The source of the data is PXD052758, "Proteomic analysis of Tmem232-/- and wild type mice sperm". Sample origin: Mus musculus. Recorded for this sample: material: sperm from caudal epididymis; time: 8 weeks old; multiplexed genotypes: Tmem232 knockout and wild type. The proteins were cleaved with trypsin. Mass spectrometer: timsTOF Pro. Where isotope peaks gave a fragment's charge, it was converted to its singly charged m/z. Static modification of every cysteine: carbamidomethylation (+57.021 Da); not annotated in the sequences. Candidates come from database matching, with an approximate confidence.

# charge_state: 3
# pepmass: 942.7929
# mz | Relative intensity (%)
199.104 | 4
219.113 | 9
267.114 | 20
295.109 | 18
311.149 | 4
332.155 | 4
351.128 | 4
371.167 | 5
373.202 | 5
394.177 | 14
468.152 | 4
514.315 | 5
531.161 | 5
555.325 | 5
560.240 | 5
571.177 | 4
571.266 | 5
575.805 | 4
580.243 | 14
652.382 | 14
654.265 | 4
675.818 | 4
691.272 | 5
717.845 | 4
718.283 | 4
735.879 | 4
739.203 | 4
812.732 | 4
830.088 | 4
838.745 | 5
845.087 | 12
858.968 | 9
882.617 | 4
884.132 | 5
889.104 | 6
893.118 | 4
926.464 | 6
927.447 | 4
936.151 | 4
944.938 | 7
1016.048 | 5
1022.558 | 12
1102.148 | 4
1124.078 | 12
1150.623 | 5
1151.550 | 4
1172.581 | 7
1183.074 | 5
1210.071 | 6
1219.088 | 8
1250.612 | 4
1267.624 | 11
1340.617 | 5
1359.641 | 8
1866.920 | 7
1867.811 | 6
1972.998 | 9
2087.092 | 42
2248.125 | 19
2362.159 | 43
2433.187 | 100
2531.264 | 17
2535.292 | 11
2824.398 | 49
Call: YMVADCGGGTVDLTVHQLEQPHGTLK (0.90)
Mods: only the fixed ones
Elemental formula: C121H192N34O40S2
Theoretical neutral mass: 2825.3476 Da
Matched intensity: 49%
From protein: Heat shock 70 kDa protein 12B (Hspa12b, Q9CZJ2)
Position in protein: 316-341
Protein's organism: Mus musculus
Residues whose order the peaks leave open: Y1-M2, G7-H16, L18-Q20, H22-L25
Fragment matches: 267.114 a2, 295.109 b2, 394.177 b3, 555.325 y5, 575.805 y10^2+, 580.243 b5, 652.382 y6, 735.879 y13-17^2+, 1022.558 y9, 1124.078 y21^2+, 1150.623 y10, 1172.581 y22-18^2+, 1340.617 b25^2+, 2087.092 y20, 2362.159 y22, 2433.187 y23